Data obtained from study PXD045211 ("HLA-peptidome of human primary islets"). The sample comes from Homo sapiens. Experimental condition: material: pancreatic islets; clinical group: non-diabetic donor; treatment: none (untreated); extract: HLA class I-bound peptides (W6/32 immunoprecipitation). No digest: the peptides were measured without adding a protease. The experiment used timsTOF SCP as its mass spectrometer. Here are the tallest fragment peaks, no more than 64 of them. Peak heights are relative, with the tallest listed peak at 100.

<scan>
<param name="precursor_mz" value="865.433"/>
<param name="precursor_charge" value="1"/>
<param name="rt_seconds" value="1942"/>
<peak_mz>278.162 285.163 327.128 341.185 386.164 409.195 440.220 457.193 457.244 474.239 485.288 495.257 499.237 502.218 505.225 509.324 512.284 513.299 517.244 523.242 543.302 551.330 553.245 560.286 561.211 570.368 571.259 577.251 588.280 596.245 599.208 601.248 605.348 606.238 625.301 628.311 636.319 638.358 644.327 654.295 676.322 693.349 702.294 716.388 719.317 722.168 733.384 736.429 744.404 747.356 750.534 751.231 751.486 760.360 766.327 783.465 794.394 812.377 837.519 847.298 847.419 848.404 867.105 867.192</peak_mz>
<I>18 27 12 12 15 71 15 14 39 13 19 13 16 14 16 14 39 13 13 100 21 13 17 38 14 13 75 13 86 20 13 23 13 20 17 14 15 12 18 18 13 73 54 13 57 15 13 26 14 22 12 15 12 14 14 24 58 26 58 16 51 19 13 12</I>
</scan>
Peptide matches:
- ATGLNMMK (99%)
Modified residues: none | Theoretical neutral mass: 864.4197 Da | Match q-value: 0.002 | Measured neutral mass: 864.426 Da | Residues whose order the peaks leave open: none
Peak assignments: 278.162 is y2; 409.195 is y3; 440.220 is b5-NH3; 457.244 is b5; 505.225 is y4-H2O; 523.242 is y4; 560.286 is a6; 571.259 is b6-NH3; 588.280 is b6; 636.319 is y5; 676.322 is y6-NH3; 693.349 is y6; 702.294 is b7-NH3; 719.317 is b7; 794.394 is y7; 847.419 is parent-H2O; 848.404 is parent-NH3